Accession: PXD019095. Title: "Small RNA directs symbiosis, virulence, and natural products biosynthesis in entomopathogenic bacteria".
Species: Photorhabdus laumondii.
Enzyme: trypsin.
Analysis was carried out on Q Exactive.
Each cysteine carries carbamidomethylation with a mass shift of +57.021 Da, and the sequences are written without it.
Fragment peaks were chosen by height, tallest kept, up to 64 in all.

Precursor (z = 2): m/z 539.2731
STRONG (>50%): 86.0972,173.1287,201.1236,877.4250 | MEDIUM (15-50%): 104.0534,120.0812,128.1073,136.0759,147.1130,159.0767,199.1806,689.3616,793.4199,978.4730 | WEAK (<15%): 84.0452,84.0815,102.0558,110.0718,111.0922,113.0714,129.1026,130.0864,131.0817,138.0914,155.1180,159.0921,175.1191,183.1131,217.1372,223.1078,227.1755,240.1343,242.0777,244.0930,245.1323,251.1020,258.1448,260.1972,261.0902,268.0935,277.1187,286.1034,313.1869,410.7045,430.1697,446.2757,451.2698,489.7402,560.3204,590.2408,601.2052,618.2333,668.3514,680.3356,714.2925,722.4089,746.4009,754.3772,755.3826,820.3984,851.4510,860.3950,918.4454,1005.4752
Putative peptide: VTGMENWLK
Estimated confidence: 0.99
Mods: none; Monoisotopic mass: 1076.5325 Da; Mass error: -0.8 ppm; Cleavages seen: 8 of 8; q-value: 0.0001; Protein: Aconitate hydratase B (acnB, A0A6L9JHQ3); Protein positions: 645-653; Organism: Photorhabdus laumondii; Measured neutral mass: 1076.532 Da; Order taken from the database: none
Identified fragments: 84.05: Imm-E-H2O, 84.08: Imm-K-NH3, 86.10: Imm-L/I, 102.06: Imm-E, 104.05: Imm-M, 129.10: y1-H2O, 130.09: y1-NH3, 131.08: TG-CO internal, 147.11: y1, 159.08: TG internal, 159.09: Imm-W, 173.13: a2, 183.11: b2-H2O, 201.12: b2, 240.13: b3-H2O, 244.09: EN internal, 258.14: b3, 260.20: y2, 261.09: ME internal, 410.70: y6++, 430.17: ENW internal, 446.28: y3, 489.74: y8++, 560.32: y4, 689.36: y5, 820.40: y6, 860.40: y7-NH3, 877.43: y7, 978.47: y8